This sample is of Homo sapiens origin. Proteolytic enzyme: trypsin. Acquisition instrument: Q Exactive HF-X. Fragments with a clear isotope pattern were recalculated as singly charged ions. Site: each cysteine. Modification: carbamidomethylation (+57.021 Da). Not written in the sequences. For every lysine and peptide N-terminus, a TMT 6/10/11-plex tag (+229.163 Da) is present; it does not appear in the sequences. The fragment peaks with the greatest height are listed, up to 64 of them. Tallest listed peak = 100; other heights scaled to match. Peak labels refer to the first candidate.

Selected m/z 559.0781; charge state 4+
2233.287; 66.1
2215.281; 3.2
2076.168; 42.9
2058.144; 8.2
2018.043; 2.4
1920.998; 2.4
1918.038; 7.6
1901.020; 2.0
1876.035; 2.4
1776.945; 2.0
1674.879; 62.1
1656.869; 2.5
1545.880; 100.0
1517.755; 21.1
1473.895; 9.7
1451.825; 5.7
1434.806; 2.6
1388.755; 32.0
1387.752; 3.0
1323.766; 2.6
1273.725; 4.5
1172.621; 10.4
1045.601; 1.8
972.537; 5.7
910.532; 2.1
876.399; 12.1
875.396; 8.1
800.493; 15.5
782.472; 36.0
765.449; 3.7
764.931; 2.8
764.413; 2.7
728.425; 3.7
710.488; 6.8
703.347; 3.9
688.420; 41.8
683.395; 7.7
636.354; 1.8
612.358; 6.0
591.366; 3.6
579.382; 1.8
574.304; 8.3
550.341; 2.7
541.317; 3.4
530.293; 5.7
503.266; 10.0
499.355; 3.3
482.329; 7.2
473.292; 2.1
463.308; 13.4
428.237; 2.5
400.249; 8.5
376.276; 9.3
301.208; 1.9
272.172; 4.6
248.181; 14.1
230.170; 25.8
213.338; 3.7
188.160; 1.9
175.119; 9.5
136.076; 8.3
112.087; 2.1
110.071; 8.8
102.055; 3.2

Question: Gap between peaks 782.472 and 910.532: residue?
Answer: The match is glutamine (Q): gap 128.060, residue mass 128.059.

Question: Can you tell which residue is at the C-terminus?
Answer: Lysine, i.e. K.

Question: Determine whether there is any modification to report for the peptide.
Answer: Negative.

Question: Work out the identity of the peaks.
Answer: {"376.276": "y1", "463.308": "y2", "591.366": "y3", "688.420": "y4", "1323.766": "y7", "1451.825": "y8", "499.355": "b2", "782.472": "b5", "910.532": "b6", "1545.880": "b9", "1434.806": "y8-17", "482.329": "b2-17", "579.382": "b3-17", "765.449": "b5-17", "764.931": "b9-17^2", "2233.287": "precursor", "636.354": "YKD internal", "764.413": "DQYK internal", "112.087": "imm R-17", "136.076": "imm Y", "230.170": "tag ion"}

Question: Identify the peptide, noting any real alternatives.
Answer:
#1 IRPADQYKDPQSK - 99%

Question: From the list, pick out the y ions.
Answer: y1, y2, y3, y4, y7 and y8.

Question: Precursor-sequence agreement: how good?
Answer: The error is -0.1 ppm, given a calculated m/z of 559.0782.

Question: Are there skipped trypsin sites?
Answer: The count is 1, after K8.

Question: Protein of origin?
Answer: Unconventional myosin-VI (MYO6, Q9UM54), residues 1185 to 1197.